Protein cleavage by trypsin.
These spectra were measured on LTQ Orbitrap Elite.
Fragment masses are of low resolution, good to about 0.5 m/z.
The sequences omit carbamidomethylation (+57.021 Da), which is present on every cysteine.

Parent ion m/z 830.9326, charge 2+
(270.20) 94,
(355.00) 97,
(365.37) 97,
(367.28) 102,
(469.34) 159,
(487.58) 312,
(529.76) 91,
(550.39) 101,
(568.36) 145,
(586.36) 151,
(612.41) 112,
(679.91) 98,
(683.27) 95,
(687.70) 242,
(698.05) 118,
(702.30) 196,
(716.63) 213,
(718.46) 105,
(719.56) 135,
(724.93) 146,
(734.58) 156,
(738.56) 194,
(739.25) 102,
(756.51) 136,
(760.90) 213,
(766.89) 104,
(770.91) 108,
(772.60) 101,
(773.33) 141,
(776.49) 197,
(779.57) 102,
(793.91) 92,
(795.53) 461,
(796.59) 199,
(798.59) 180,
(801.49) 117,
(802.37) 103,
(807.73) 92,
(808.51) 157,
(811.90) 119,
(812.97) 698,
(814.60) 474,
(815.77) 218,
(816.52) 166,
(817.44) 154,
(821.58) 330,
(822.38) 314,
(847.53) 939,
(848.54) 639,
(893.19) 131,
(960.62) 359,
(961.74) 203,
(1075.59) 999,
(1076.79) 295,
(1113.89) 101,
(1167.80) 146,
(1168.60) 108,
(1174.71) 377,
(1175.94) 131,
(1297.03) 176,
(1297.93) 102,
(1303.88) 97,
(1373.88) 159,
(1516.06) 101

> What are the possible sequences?
* SVTAQVDLPQQEFAK	confident

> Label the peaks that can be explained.
mz,ion
270.20,b3-H2O
365.37,y3
469.34,b5-H2O
568.36,b6-H2O
586.36,b6
687.70,y12++
814.60,b8
815.77,b8 isotope
821.58,parent-H2O++
847.53,y7
848.54,y7 isotope
960.62,y8
961.74,y8 isotope
1075.59,y9
1076.79,y9 isotope
1167.80,b11
1168.60,b11 isotope
1174.71,y10
1373.88,y12

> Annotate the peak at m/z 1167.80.
The ion at m/z 1167.80 is b11, corresponding to the first 11 residues (SVTAQVDLPQQ), charge 1+.

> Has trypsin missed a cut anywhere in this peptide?
No, none.

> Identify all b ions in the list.
b6, b8 and b11.

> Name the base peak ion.
The ion y9 accounts for m/z 1075.59: the last 9 residues (DLPQQEFAK), charge 1+.